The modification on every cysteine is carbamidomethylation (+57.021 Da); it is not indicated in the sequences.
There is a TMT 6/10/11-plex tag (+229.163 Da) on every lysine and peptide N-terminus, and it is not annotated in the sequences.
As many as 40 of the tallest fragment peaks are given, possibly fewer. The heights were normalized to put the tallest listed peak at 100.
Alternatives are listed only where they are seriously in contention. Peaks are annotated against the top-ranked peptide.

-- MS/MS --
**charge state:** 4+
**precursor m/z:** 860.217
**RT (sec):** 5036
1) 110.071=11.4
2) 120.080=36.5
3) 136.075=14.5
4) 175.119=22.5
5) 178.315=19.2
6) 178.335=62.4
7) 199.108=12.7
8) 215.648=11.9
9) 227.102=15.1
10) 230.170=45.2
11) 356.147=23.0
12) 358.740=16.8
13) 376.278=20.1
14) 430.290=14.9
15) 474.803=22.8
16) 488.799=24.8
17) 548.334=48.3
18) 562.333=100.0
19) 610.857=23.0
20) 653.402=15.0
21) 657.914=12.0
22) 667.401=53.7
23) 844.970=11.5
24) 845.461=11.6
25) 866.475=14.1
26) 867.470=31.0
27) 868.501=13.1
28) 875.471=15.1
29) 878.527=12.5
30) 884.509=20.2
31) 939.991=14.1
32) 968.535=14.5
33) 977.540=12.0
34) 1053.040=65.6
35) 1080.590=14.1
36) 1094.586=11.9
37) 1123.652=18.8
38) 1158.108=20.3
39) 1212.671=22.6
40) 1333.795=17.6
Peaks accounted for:
| m/z | ion |
|---|---|
| 120.080 | Imm-F |
| 136.075 | Imm-Y |
| 175.119 | y1 |
| 199.108 | int(PE-CO) |
| 215.648 | y3(2+) |
| 227.102 | int(PE) |
| 230.170 | tag ion |
| 356.147 | int(PEE) |
| 358.740 | b2(2+) |
| 430.290 | y3 |
| 488.799 | b4(2+) |
| 562.333 | b5(2+) |
| 610.857 | b6(2+) |
| 667.401 | b7(2+) |
| 844.970 | b10(2+) |
| 867.470 | y7-NH3 |
| 875.471 | y14(2+) |
| 939.991 | y15(2+) |
| 1053.040 | y17(2+) |
| 1080.590 | y9-NH3 |
| 1123.652 | b5 |
| 1158.108 | y19(2+) |
| 1333.795 | b7 |
Top hit: EKPYFPIPEEYTFIQNVPLEDRVR
Match confidence: 90%
Mods: only the fixed ones
Theoretical neutral mass: 3436.8437 Da
Explained intensity: 64%
Bonds covered: 9 of 23
Order not fixed by the main ion series: E1-K2, P3-Y4, P8-E9, Y11-D21, R22-V23

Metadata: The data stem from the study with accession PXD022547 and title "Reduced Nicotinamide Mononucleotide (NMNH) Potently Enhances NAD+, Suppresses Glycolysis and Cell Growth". Taxon: Homo sapiens. The study tests whether reduced nicotinamide mononucleotide (NMNH) raises NAD+ and NADH more strongly than NMN and how it affects glycolysis, the TCA cycle and cell growth. Proteomics of human cultured cells treated with NMNH or control used TMT sixplex labelling, so each run holds a mix of conditions, apparently split into HPLC fractions. Conditions of this sample: material: cultured cells. Cleaved with trypsin. Instrument = Orbitrap Fusion Lumos; fragmentation = HCD.